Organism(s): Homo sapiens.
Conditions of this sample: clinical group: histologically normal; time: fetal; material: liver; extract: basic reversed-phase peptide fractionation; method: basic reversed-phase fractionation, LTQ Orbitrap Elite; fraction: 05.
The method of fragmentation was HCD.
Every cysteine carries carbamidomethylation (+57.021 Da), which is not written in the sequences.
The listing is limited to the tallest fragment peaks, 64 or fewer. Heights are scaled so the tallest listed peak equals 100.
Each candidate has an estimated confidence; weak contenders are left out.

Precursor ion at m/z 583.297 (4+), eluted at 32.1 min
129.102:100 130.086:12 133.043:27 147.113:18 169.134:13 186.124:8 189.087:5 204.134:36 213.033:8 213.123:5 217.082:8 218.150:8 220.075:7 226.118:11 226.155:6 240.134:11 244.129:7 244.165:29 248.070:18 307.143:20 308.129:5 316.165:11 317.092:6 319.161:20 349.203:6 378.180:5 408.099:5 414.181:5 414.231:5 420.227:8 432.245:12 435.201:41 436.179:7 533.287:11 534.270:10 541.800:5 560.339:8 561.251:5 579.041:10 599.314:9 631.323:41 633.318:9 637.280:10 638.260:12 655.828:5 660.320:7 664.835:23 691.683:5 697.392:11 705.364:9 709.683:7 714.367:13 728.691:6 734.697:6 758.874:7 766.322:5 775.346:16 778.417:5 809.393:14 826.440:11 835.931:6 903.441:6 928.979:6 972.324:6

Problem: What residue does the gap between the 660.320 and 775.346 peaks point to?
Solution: The gap equals 115.026 and corresponds to aspartate (D), which has a residue mass of 115.027.

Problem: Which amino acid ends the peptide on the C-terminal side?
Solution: Lysine, written K.

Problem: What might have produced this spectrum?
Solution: KESESVDKVMDQKEHKLN[Deamidated]GK
ID confidence: firm
Alternative assignments: none

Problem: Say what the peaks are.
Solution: 147.113 = y1 +K, 204.134 = y2 +G, 319.161 = y3 +N[Deamidated], 432.245 = y4 +L, 560.339 = y5 +K, 697.392 = y6 +H, 349.203 = y6(2+), 826.440 = y7 +E, 541.800 = y9(2+) +QK, 599.314 = y10(2+) +D, 664.835 = y11(2+) +M, 714.367 = y12(2+) +V, 778.417 = y13(2+) +K, 835.931 = y14(2+) +D, 928.979 = y16(2+) +SV, 691.683 = y18(3+) +SE, 734.697 = y19(3+) +E, 561.251 = b5, 660.320 = b6 +V, 775.346 = b7 +D, 903.441 = b8 +K, 709.683 = b18(3+), 728.691 = b19(3+) +G, 129.102 = y1-H2O, 130.086 = y1-NH3, 186.124 = y2-H2O, 533.287 = y9-NH3(2+), 655.828 = y11-H2O(2+), 705.364 = y12-H2O(2+), 240.134 = b2-H2O, 579.041 = precursor-NH3(4+)

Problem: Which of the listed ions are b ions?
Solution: b5, b6, b7, b8, b18 and b19.

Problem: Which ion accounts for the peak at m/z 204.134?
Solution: The ion at m/z 204.134 is y2, corresponding to the last 2 residues (GK), charge 1+.

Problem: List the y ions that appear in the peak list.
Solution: y1, y2, y3, y4, y5, y6, y7, y9, y10, y11, y12, y13, y14, y16, y18 and y19.

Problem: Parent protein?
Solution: Heterogeneous nuclear ribonucleoprotein D0 (HNRNPD, Q14103), residues 146 to 165.